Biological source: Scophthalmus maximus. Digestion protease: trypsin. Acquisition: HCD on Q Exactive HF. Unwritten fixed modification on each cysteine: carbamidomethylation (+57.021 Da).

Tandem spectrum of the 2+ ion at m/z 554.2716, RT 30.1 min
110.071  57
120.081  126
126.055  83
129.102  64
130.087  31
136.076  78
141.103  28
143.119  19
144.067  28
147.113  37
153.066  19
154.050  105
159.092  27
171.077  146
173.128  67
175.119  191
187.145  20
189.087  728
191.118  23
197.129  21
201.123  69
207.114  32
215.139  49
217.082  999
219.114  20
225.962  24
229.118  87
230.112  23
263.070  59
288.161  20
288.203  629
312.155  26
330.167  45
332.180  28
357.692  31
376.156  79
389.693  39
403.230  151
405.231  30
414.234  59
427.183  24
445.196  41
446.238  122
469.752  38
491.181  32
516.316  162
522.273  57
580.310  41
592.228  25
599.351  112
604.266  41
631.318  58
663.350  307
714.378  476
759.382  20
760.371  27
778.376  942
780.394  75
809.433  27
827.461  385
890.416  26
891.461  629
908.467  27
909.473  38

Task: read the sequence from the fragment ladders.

For the precursor at m/z 554.2716 in charge state 2+, the neutral mass is 1106.529 Da.

y fragments, read from the C-terminus, starting with one water and one proton (19.018):
y1 175.119: +156.101 = R
y2 288.203: +113.084 = L/I
y3 403.230: +115.027 = D
y4 516.316: +113.086 = L/I
y5 663.350: +147.034 = M(+15.99)
y6 778.376: +115.026 = D
y7 891.461: +113.085 = L/I
Last y ion to MH+: 216.07 = a gap (could be D + T, or E + S, in either order)

b series read N-terminus first; origin at a proton (1.007):
b2 217.082: +216.075 = a gap (could be D + T, or E + S, in either order)
b3 330.167: +113.085 = L/I
b4 445.196: +115.029 = D
b5 592.228: +147.032 = M(+15.99)

Putting the steps together: [216.075 Da]LDM[+15.9949]LDLR. This is not a full sequence. Read L as L or I.

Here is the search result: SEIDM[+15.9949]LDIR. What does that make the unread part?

The gap of 216.075 is SE, calculated 216.075.
The peptide's calculated mass is 1106.528 Da.

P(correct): 0.99
Ion assignments:
175.12 y_1
189.09 a_2
201.12 internal ID-CO
217.08 b_2
229.12 internal ID
263.07 internal DM[+15.9949]
288.20 y_2
312.16 b_3-H2O
330.17 b_3
332.18 y_5²⁺
357.69 y_6-CH4SO²⁺
376.16 internal IDM[+15.9949]
389.69 y_6²⁺
403.23 y_3
414.23 y_7-CH4SO²⁺
427.18 b_4-H2O
445.20 b_4
446.24 y_7²⁺
491.18 internal DM[+15.9949]LD
516.32 y_4
522.27 parent-CH4SO²⁺
592.23 b_5
599.35 y_5-CH4SO
663.35 y_5
714.38 y_6-CH4SO
760.37 y_6-H2O
778.38 y_6
827.46 y_7-CH4SO
891.46 y_7